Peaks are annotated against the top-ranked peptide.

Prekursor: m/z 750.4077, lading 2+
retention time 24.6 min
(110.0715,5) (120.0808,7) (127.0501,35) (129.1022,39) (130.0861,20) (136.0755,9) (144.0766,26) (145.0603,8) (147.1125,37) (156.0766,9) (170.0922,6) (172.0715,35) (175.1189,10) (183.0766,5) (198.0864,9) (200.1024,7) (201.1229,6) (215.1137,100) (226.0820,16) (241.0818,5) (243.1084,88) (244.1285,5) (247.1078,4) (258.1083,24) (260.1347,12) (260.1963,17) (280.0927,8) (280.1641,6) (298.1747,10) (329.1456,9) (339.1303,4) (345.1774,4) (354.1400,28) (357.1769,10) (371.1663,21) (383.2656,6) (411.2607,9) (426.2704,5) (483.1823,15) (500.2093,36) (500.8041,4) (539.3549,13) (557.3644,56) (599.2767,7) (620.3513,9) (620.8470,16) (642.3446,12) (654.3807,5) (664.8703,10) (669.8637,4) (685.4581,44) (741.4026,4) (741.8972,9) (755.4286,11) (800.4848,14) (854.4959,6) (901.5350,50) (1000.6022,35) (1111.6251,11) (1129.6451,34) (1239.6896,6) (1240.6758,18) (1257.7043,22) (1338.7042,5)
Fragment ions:
y1: 147.1125
y2: 260.1963
y5: 557.3644
y6: 685.4581
y7: 800.4848
y8: 901.5350
y9: 1000.6022
y9^2+: 500.8041
y10: 1129.6451
y11: 1257.7043
y12^2+: 664.8703
b1: 172.0715
b2: 243.1084
b3: 371.1663
b4: 500.2093
b5: 599.2767
y1-H2O: 129.1022
y1-NH3: 130.0861
y5-H2O: 539.3549
y10-H2O: 1111.6251
y11-H2O: 1239.6896
y11-NH3: 1240.6758
y11-H2O^2+: 620.3513
y11-NH3^2+: 620.8470
b2-NH3: 226.0820
b3-NH3: 354.1400
b4-NH3: 483.1823
a1: 144.0766
a2: 215.1137
precursor-H2O^2+: 741.4026
precursor-NH3^2+: 741.8972
internal AQ: 200.1024
internal VT: 201.1229
internal DK: 244.1285
internal QE: 258.1083
internal PSL-H2O: 280.1641
internal PSL: 298.1747
internal AQE: 329.1456
internal TDK: 345.1774
internal QEV: 357.1769
internal PSLI: 411.2607
internal KPSL: 426.2704
Peptide: [+57.0215]-NAQEVTDKPSLIK
How sure: leaning, 80%
Close rivals: -

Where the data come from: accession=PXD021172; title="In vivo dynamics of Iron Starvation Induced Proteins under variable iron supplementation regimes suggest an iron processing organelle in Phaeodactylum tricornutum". The sample originates from Phaeodactylum tricornutum. Protease: trypsin. Source instrument: Q Exactive Plus.